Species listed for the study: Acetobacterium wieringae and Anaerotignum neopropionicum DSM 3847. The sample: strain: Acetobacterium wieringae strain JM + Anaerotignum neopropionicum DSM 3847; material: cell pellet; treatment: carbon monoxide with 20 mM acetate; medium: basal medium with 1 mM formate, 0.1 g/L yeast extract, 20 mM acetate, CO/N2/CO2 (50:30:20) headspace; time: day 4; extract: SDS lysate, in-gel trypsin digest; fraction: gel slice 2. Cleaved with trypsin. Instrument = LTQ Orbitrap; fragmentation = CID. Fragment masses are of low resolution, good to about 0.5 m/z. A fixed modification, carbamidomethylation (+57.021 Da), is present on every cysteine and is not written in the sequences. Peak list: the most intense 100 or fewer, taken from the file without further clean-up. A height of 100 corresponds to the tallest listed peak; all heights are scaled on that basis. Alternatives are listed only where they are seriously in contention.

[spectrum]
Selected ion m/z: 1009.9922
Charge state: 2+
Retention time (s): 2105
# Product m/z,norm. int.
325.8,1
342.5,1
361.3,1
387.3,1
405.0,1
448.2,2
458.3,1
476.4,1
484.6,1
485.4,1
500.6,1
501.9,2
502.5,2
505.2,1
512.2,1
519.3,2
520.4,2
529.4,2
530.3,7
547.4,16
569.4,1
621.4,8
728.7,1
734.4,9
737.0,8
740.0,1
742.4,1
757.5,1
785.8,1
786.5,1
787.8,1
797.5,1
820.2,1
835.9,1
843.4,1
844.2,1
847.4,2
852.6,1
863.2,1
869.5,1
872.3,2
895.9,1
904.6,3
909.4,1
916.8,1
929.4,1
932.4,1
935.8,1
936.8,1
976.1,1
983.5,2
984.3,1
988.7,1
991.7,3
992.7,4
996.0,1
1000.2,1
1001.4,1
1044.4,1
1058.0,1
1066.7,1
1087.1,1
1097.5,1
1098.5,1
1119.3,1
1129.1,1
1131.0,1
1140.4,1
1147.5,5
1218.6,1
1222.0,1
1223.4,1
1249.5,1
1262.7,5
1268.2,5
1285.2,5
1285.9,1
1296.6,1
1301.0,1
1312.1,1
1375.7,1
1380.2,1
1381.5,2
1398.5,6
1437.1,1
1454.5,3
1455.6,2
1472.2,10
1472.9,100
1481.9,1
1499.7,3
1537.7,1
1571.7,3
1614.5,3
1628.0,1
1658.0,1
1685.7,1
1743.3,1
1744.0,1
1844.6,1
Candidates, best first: {"ADFNVPLDENGIITDETR": "near certain"}
Chemical formula: C86H135N23O33 | Monoisotopic mass: 2017.9593 Da | Precursor error: +5.2 ppm | Intensity explained: 65% | Bond coverage: 9 of 17 | Neutral mass: 2017.970 Da
Labelled peaks: 448.2: b4 | 529.4: b5-H2O | 530.3: b5-NH3 | 547.4: b5 | 621.4: y5 | 734.4: y6 | 737.0: y13 2+ | 904.6: y8 | 1147.5: y10 | 1262.7: y11 | 1381.5: b13-NH3 | 1398.5: b13 | 1472.9: y13 | 1499.7: b14 | 1571.7: y14 | 1614.5: b15